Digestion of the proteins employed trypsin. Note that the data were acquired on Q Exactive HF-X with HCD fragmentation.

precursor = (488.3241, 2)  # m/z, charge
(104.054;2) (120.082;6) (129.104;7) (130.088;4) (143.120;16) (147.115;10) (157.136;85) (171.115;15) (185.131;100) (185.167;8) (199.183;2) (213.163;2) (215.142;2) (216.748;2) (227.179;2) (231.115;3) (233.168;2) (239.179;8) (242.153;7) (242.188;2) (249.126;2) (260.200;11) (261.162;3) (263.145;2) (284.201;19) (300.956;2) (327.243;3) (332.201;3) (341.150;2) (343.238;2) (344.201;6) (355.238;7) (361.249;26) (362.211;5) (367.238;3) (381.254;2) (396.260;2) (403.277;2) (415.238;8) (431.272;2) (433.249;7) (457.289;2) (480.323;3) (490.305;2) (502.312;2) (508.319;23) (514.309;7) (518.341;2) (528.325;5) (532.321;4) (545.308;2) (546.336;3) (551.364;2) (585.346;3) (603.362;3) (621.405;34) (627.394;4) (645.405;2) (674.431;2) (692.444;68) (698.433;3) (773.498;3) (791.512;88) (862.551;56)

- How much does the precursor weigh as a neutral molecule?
  The expression (m/z − 1.00728) × 2 evaluates to 974.634 Da.

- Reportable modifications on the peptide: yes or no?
  No modification to report.

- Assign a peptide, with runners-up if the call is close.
  IAVALFTLK (confidence 99%)

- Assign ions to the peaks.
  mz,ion
120.082,imm(F)
129.104,y1-18
130.088,y1-17
143.120,AV-28 internal
147.115,y1
157.136,a2
171.115,AV internal
185.131,b2
215.142,TL internal
231.115,FT-18 internal
233.168,LF-28 internal
242.153,AVA internal
242.188,y2-18
249.126,FT internal
260.200,y2
261.162,LF internal
284.201,b3
327.243,a4
332.201,ALF internal
343.238,y3-18
344.201,LFT-18 internal
355.238,b4
361.249,y3
362.211,LFT internal
396.260,y7^2
431.272,VALF internal
433.249,ALFT internal
490.305,y4-18
508.319,y4
621.405,y5
674.431,y6-18
692.444,y6
698.433,b7-18
773.498,y7-18
791.512,y7
862.551,y8

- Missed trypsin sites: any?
  None present.

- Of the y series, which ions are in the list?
  y1, y2, y3, y4, y5, y6, y7 and y8.